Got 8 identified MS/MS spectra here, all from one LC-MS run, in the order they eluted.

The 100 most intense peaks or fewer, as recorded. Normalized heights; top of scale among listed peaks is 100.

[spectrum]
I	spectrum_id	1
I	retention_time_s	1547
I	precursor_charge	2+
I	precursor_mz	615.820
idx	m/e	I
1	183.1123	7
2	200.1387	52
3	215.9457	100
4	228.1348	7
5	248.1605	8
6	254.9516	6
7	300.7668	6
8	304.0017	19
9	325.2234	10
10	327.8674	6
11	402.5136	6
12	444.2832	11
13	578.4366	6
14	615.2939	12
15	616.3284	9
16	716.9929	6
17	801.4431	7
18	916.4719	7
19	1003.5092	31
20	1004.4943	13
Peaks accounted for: y2 +KT = 248.1605, y4 +PV = 444.2832, y7 +TQQ = 801.4431, y8 +D = 916.4719, y9 +S = 1003.5092, b2 +NI = 228.1348, a2 = 200.1387, int. PVK = 325.2234
Candidate peptides: {"NISDTQQPVKT": 0.99}

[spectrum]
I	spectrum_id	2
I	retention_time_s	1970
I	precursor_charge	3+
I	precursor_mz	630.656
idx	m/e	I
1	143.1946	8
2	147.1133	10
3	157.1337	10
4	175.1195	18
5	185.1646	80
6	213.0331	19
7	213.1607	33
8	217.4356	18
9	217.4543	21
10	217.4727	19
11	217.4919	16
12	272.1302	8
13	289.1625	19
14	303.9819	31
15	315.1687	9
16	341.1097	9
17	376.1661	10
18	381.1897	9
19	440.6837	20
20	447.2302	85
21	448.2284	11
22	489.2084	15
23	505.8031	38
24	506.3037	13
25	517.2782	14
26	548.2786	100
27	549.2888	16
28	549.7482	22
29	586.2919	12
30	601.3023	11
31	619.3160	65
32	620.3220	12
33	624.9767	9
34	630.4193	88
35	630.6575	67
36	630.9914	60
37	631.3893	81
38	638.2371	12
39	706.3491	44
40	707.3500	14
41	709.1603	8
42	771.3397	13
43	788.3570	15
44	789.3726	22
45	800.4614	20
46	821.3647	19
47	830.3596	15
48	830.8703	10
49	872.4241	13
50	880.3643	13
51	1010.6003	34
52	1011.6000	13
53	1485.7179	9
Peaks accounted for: y1 +K = 147.1133, y7 = 800.4614, y9 +PI = 1010.6003, y9(2+) = 505.8031, b5 = 638.2371, b6(2+) +L = 376.1661, b7 +E = 880.3643, b7(2+) = 440.6837, b8(2+) +P = 489.2084, b15(2+) = 872.4241, prec-NH3(3+) = 624.9767, prec(3+) = 630.6575, y9(2+) isotope = 506.3037, prec(3+) isotope = 630.9914, y9 isotope = 1011.6000
Candidate peptides: {"M(ox)HESHLEPIEARPLSK": 0.90}

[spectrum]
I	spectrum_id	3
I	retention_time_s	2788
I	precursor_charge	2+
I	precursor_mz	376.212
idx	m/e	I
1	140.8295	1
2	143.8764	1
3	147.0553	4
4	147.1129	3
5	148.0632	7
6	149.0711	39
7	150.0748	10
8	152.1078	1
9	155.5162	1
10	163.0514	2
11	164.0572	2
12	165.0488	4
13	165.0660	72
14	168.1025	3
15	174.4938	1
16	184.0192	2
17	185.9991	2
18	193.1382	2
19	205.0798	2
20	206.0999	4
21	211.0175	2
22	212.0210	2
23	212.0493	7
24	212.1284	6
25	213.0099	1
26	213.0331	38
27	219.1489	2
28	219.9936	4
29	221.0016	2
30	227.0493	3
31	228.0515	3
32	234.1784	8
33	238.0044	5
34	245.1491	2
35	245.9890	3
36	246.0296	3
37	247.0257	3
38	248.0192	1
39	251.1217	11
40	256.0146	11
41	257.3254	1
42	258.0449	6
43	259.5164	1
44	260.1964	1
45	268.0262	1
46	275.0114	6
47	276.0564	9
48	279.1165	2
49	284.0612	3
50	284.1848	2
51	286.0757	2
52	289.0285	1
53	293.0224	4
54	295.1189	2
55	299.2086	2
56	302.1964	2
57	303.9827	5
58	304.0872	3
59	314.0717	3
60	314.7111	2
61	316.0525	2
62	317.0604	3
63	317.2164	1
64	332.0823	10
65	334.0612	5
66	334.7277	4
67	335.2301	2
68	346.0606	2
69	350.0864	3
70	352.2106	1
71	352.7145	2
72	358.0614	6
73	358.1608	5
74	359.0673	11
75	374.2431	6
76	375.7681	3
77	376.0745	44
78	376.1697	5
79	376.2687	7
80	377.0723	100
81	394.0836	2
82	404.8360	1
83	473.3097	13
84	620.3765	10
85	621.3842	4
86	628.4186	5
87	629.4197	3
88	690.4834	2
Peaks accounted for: y1 +K = 147.1129, y2 +I = 260.1964, y3 +G = 317.2164, y4 +G = 374.2431, y5 +V = 473.3097, y6 +F = 620.3765, b2 +MF = 279.1165, y3-H2O = 299.2086, a2 = 251.1217, y6 isotope = 621.3842
Candidate peptides: {"MFVGGIK": 0.90}

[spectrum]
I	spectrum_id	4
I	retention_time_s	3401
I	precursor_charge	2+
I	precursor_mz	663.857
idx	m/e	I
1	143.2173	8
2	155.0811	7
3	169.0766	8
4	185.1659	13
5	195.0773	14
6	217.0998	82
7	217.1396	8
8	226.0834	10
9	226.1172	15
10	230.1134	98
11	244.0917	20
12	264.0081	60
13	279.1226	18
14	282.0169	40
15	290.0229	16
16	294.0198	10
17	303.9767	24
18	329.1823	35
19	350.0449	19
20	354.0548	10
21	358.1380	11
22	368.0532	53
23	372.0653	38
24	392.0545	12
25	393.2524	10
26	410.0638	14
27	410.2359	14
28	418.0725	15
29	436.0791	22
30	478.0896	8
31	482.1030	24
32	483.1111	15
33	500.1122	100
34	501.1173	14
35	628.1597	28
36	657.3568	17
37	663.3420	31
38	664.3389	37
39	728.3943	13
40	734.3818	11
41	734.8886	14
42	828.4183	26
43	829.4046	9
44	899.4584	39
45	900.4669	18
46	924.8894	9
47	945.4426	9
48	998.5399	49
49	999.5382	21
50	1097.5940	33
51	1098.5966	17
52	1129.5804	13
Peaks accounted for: y3 +FVK = 393.2524, y7 = 828.4183, y8 +A = 899.4584, y9 +V = 998.5399, y10 +V = 1097.5940, b2 +TQ = 230.1134, b3 +V = 329.1823, b7 = 657.3568, b4-H2O = 410.2359, y8 isotope = 900.4669, y9 isotope = 999.5382, y10 isotope = 1098.5966
Candidate peptides: {"TQVVAGTNYFVK": 0.99}

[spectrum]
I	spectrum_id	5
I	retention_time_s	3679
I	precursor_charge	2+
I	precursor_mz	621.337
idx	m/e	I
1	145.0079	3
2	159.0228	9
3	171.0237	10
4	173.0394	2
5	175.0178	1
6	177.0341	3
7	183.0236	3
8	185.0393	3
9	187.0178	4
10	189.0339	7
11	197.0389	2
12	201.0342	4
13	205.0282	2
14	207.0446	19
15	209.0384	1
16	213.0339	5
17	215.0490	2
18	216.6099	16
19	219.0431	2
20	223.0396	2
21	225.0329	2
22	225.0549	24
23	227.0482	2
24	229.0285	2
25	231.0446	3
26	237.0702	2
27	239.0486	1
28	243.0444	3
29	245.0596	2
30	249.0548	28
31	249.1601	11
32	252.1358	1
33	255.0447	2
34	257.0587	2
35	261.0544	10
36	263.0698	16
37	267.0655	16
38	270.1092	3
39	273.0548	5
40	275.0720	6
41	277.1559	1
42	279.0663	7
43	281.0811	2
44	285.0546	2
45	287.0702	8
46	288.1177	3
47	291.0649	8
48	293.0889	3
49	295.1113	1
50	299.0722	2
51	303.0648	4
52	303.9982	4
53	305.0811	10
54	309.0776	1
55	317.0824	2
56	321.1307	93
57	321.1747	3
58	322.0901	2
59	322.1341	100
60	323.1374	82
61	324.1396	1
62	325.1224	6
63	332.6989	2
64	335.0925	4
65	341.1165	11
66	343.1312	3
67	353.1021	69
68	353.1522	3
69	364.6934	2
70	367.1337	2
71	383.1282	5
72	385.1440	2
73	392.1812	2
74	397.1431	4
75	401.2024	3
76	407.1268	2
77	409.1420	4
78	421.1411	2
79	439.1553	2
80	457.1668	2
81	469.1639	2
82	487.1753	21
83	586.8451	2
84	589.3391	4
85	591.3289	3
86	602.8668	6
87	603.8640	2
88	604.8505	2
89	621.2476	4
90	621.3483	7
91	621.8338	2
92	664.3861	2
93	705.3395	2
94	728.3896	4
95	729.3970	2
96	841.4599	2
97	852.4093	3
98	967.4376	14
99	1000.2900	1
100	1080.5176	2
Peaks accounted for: y5 = 591.3289, y6 +H = 728.3896, y6(2+) = 364.6934, y7 +L = 841.4599, b3 +DTA = 288.1177, b4 +L = 401.2024, y6-CH4SO = 664.3861, y6-CH4SO(2+) = 332.6989, b3-H2O = 270.1092, prec-CH4SO(2+) = 589.3391, y6 isotope = 729.3970
Candidate peptides: {"DTALLHGVLM(ox)R": 0.90}
Likely interfering peptide: YLDFSNDEIK, charge 2, m/z 622.30; its peaks: b2 = 277.1559, b3 = 392.1812, y6 = 705.3395, y7 = 852.4093, y8 = 967.4376, y9 = 1080.5176

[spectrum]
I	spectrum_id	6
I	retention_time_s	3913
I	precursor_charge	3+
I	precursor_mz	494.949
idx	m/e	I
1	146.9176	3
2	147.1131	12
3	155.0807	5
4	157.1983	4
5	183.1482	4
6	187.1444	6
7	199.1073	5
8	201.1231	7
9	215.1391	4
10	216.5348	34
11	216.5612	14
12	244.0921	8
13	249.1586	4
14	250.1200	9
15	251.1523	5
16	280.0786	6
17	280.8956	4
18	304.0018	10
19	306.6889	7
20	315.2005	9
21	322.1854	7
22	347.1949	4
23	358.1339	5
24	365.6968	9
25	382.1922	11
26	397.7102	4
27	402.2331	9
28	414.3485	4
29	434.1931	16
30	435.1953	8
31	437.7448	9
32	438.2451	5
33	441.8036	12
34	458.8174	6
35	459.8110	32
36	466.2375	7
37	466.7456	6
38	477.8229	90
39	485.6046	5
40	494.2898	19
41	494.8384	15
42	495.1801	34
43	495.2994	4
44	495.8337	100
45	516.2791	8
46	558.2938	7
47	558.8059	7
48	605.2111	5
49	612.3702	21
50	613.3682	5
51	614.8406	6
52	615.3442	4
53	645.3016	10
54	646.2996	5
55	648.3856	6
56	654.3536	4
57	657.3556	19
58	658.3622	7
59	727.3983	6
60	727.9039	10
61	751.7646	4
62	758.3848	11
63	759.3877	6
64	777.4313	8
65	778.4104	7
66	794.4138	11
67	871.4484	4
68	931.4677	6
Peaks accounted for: y1 +K = 147.1131, y3 +PA = 315.2005, y4 +S = 402.2331, y6 +PL = 612.3702, y6(2+) = 306.6889, b2 +LS = 201.1231, b6 = 645.3016, b7 +I = 758.3848, y5-H2O(2+) = 249.1586, y6 isotope = 613.3682, b6 isotope = 646.2996, b7 isotope = 759.3877
Candidate peptides: {"LSSHGYILPLSPAK": 0.99}
Likely interfering peptide: DQNYPGAIAIHHPNVAEK, charge 4, m/z 494.25; its peaks: b2 = 244.0921, y3 = 347.1949, b3 = 358.1339, y6 = 657.3556, y7 = 794.4138, y8 = 931.4677

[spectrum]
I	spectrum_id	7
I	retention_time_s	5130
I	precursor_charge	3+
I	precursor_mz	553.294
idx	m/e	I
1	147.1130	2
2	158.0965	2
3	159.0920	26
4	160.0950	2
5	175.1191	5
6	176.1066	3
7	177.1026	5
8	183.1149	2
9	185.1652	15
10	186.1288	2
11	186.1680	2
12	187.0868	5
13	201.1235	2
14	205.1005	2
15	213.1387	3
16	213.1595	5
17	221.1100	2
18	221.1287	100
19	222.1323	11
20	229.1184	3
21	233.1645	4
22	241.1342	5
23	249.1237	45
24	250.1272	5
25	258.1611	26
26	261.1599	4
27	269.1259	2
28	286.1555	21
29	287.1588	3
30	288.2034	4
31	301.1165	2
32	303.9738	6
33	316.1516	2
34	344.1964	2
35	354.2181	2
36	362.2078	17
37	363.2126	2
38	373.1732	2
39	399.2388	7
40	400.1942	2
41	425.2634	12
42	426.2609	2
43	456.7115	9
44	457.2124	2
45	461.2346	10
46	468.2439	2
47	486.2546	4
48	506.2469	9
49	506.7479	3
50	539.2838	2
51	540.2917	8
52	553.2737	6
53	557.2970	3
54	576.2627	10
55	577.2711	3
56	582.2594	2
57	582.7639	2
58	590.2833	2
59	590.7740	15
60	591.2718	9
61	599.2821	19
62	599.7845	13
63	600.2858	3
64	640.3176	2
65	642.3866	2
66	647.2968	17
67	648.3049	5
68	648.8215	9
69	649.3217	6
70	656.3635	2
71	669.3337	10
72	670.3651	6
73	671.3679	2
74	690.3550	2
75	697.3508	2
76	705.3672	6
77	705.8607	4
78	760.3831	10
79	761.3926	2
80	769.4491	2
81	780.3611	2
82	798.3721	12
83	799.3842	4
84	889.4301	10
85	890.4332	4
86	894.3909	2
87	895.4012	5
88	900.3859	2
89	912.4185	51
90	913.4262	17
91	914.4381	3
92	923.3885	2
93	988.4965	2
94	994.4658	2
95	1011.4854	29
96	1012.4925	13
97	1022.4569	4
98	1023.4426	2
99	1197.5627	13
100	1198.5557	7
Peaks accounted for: y1 +K = 147.1130, y4 +GQE = 461.2346, y5 +D = 576.2627, y6 +A = 647.2968, y7 +L = 760.3831, y8 +E = 889.4301, y9 +V = 988.4965, b2 +IS = 201.1235, b3 +D = 316.1516, b5 +LG = 486.2546, b7 +LA = 670.3651, b8 +V = 769.4491, b2-H2O = 183.1149, b5-H2O = 468.2439, a7 = 642.3866, y5 isotope = 577.2711, y6 isotope = 648.3049, b7 isotope = 671.3679, y7 isotope = 761.3926, y8 isotope = 890.4332
Candidate peptides: {"ISDLGLAVELADGQEK": 0.90}
Likely interfering peptide: TFLVWVNEEDHLR, charge 3, m/z 553.28; its peaks: y1 = 175.1191, b2 = 249.1237, y2 = 288.2034, b3 = 362.2078, y3 = 425.2634, y4 = 540.2917, y5 = 669.3337, y6 = 798.3721, y7 = 912.4185, y8 = 1011.4854, y9 = 1197.5627

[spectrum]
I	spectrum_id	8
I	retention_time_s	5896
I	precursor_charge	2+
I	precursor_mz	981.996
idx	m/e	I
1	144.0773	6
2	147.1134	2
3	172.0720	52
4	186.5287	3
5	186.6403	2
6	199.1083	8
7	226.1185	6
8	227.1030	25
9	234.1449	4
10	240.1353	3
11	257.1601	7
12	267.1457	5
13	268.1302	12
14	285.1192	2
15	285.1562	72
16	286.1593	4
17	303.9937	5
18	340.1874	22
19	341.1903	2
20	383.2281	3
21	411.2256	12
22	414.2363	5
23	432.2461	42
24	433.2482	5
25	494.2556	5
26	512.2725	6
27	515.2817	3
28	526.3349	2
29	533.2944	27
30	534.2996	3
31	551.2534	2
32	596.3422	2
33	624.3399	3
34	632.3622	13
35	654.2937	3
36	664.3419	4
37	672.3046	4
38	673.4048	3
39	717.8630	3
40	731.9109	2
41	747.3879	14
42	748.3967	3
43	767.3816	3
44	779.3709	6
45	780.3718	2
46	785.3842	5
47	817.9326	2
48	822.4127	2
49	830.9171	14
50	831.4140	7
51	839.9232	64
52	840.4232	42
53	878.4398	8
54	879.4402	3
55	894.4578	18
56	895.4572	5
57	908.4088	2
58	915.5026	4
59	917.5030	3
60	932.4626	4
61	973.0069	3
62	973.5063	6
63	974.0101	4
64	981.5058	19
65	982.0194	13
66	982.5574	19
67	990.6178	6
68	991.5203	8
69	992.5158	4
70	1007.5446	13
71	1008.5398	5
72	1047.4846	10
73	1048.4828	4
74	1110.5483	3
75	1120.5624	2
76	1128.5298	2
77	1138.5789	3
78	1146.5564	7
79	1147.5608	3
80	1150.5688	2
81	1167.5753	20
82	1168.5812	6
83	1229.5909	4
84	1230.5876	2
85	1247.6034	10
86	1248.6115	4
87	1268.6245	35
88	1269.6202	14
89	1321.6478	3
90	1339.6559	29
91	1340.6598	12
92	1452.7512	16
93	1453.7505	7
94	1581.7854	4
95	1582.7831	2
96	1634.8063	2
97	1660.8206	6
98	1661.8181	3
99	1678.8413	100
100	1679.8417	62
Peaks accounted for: y1 +K = 147.1134, y2 +S = 234.1449, y4 +PT = 432.2461, y5 +T = 533.2944, y6 +V = 632.3622, y7 +D = 747.3879, y8 +F = 894.4578, y9 +L = 1007.5446, y10 +C(cam) = 1167.5753, y11 +T = 1268.6245, y12 +A = 1339.6559, y13 +L = 1452.7512, y14 +E = 1581.7854, y15 +P = 1678.8413, y15(2+) = 839.9232, b2 +NG = 172.0720, b3 +I = 285.1562, b6 +PEL = 624.3399, y4-H2O = 414.2363, y5-H2O = 515.2817, y12-H2O = 1321.6478, y13-H2O(2+) = 717.8630, y15-H2O = 1660.8206, y15-H2O(2+) = 830.9171, b3-H2O = 267.1457, b3-NH3 = 268.1302, a2 = 144.0773, a3 = 257.1601, a6 = 596.3422, int. TP = 199.1083, int. PE = 227.1030, int. IPE = 340.1874, int. PELA = 411.2256, int. PELAT = 512.2725, int. PELATC(cam) = 672.3046, b3 isotope = 286.1593, int. IPE isotope = 341.1903, y4 isotope = 433.2482, y5 isotope = 534.2996, y7 isotope = 748.3967, y15-H2O(2+) isotope = 831.4140, y15(2+) isotope = 840.4232, y8 isotope = 895.4572, y9 isotope = 1008.5398, y10 isotope = 1168.5812, y11 isotope = 1269.6202, y12 isotope = 1340.6598, y13 isotope = 1453.7505, y14 isotope = 1582.7831, y15-H2O isotope = 1661.8181, y15 isotope = 1679.8417
Candidate peptides: {"NGIPELATC(cam)LFDVTPTSK": 0.99}

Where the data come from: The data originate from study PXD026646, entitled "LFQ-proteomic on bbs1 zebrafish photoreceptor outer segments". In terms of species, the sample is from Danio rerio. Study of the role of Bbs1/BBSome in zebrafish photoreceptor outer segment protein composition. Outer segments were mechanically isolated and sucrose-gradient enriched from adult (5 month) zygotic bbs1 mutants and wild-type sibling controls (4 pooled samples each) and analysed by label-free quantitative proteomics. Peptides were generated by digestion with trypsin. Acquisition: HCD on Q Exactive HF.